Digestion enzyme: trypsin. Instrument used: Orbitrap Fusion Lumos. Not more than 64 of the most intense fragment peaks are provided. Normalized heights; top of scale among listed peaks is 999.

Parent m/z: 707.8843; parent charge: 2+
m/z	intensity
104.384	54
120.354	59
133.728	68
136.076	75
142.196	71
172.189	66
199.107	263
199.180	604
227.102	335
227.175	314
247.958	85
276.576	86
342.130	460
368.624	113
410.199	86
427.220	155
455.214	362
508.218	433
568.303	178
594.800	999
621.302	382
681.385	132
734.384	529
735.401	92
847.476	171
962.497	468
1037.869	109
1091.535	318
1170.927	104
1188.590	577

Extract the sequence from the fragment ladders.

Neutral mass 1413.754 Da (precursor m/z 707.8843, 2+).

y series, C-terminal end first, starting from the mass of water plus a proton (19.018):
y? 508.218: +489.200 = a stretch of undetermined residues
y? 621.302: +113.084 = L/I
y? 734.384: +113.082 = L/I
y? 847.476: +113.092 = L/I
y? 962.497: +115.021 = D
y? 1091.535: +129.038 = E
y? 1188.590: +97.055 = P
End of the y ladder to MH+: 226.17 = tentatively L/I + L/I

b series from the N-terminal end, starting value H+ (1.007):
b2 227.175: +226.168 = tentatively L/I + L/I
b? 568.303: +341.128 = a stretch of undetermined residues
b? 681.385: +113.082 = L/I

From these steps alone: <226.168>PEDLLL<489.200>. L is written for L/I.

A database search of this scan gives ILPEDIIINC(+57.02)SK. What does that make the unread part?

226.168 = IL (calculated 226.168)
489.200 = NC(+57.02)SK (calculated 489.201)
Total: 1413.754 Da calculated, 1413.754 Da from the precursor.

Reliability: almost certain
Annotation: 199.107 internal-PE-CO | 199.180 a2+ | 227.102 internal-PE | 227.175 b2+ | 342.130 internal-PED | 455.214 internal-LPED | 508.218 y4+ | 568.303 b5+ | 594.800 y10++ | 621.302 y5+ | 681.385 b6+ | 734.384 y6+ | 847.476 y7+ | 962.497 y8+ | 1091.535 y9+ | 1188.590 y10+